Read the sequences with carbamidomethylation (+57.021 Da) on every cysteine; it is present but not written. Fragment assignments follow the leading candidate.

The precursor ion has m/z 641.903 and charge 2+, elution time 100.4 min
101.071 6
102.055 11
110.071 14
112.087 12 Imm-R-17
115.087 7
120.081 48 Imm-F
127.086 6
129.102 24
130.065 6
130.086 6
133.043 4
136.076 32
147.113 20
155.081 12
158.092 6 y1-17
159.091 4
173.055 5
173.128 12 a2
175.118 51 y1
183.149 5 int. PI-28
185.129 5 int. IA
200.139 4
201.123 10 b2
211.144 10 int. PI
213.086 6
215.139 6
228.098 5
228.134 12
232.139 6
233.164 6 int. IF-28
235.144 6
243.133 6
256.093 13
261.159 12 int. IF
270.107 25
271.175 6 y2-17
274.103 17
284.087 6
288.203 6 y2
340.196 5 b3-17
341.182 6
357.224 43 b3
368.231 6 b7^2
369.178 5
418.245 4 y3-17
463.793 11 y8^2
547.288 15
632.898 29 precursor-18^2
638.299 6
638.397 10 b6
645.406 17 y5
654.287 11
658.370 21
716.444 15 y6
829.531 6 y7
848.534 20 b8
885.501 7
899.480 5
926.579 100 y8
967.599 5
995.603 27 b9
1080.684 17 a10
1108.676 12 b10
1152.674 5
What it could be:
1. ISRPIAPIFIR 99%
Modified residues: none | Elemental formula: C61H103N17O13 | Calculated monoisotopic mass: 1281.7921 Da | Cleavages seen: 9 of 10 | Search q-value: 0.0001 | Source protein: von Willebrand factor (Vwf, Q8CIZ8) | Position in protein: 1642-1652 | Precursor neutral mass: 1281.791 Da

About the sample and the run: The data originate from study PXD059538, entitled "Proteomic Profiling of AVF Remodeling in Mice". The biological source of the sample is Mus musculus. The study examines early vascular remodeling after arteriovenous fistula (AVF) creation in mice. Inferior vena cava tissue was collected at postoperative day 7 from AVF and sham-operated male mice and profiled by proteomics to find differentially expressed proteins and pathways. Sample conditions: material: inferior vena cava tissue; time: postoperative day 7. Digestion was done with trypsin. Measurements were performed with Q Exactive HF as the instrument.